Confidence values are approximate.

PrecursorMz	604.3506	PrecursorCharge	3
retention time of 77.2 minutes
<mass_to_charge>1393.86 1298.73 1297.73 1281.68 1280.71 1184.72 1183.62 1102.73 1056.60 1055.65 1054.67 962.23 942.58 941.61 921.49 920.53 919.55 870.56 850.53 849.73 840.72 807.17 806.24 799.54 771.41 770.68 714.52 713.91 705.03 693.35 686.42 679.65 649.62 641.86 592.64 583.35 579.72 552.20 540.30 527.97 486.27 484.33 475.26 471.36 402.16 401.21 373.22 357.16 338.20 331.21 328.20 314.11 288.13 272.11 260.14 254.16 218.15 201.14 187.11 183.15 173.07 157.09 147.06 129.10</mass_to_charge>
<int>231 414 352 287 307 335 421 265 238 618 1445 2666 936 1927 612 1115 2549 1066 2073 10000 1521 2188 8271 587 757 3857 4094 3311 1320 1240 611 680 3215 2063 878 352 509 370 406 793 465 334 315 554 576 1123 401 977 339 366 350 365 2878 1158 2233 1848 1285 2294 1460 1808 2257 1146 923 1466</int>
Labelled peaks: y16 2+ 849.73 | y15 2+ 806.24 | y14 2+ 770.68 | y13 2+ 713.91 | y12 2+ 649.62 | b2 201.14 | a2 173.07 | b12 2+ 641.86 | y9 941.61 | b3-H2O 254.16 | b2-H2O 183.15 | y16-H2O 2+ 840.72 | y1-H2O 129.10 | y10 1054.67 | y13-H2O 2+ 705.03 | y2 218.15 | b3 272.11 | y8 or b8 870.56 | y9 M+1 942.58 | y1 147.06 | y11 2+ 592.64 | y10 2+ 527.97 | y10 M+1 1055.65 | y6 686.42 | y7 799.54 | a5 486.27 | y11 1183.62 | y3 331.21 | y11-H2O 2+ 583.35 | y12 1297.73 | y11 M+1 1184.72 | y12-NH3 1280.71
Ranked matches: {"ISALENELAALRAQIAK": "99%"}
Mass error: -0.7 ppm | Cleavages seen: 14 of 16 | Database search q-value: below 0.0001 | Species: Mus musculus | Observed mass: 1810.030 Da

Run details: Species: Mus musculus. The study examines the order of chromatin and transcription changes during X chromosome loss of activity, induced by doxycycline-driven Xist expression in female mouse embryonic stem cells. To find HDAC3 interaction partners, anti-FLAG immunoprecipitations from endogenously 3xFLAG-tagged HDAC3 cells were compared with untagged parental cells by label-free mass spectrometry, in five replicates each. Proteins were cut into peptides with trypsin. Peptides were fragmented with HCD and the spectra were recorded on Orbitrap Fusion. Low-resolution MS/MS; allow 0.5 m/z on fragment masses.